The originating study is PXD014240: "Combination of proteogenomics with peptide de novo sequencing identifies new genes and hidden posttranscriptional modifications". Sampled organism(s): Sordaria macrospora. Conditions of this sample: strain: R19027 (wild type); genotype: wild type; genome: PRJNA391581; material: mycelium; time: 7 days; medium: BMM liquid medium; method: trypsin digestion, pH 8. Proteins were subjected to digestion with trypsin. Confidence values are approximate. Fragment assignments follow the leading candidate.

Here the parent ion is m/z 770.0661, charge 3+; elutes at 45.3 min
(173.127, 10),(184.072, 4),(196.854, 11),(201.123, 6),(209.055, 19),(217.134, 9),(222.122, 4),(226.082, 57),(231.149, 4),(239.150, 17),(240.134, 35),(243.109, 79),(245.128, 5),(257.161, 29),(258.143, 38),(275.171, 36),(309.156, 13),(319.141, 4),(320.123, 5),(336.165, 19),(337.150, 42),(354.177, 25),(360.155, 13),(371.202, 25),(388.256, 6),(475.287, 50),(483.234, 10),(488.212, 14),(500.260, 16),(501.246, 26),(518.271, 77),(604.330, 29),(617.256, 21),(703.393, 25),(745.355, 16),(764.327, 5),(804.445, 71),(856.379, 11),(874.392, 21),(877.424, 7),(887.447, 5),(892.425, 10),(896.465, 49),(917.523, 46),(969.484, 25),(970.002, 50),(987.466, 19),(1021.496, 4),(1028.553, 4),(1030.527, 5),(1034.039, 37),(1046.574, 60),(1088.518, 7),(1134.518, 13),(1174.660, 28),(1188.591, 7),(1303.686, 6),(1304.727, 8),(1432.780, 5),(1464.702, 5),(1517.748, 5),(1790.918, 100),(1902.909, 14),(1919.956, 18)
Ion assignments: 173.13 internal TV-CO; 201.12 internal TV; 217.13 internal FP-CO; 226.08 b2-NH3; 243.11 b2; 245.13 internal FP; 257.16 y2-H2O; 258.14 y2-NH3; 275.17 y2; 354.18 b3-NH3; 360.16 internal PFD; 371.20 b3; 388.26 y3; 475.29 y4; 488.21 internal PFDQ; 500.26 b4-H2O; 501.25 b4-NH3; 518.27 b4; 604.33 y5; 617.26 internal PFDQE; 703.39 y6; 745.36 internal PFDQEK; 804.45 y7; 877.42 b7; 887.45 y15-NH3++; 917.52 y8; 969.48 y16++; 987.47 b8-H2O; 1028.55 y9-H2O; 1046.57 y9; 1134.52 b9; 1174.66 y10; 1790.92 y15; 1902.91 b16-H2O; 1919.96 y16-H2O
Best match: NQKFPFDQEKEITVESIQK [99%]
Modified residues: none; Backbone bonds with an ion: 13 of 18; Species: Sordaria macrospora; Precursor neutral mass: 2307.176 Da; Residues the ladder does not order: N1-Q2, P5-D7, Q8-E9, Q18-K19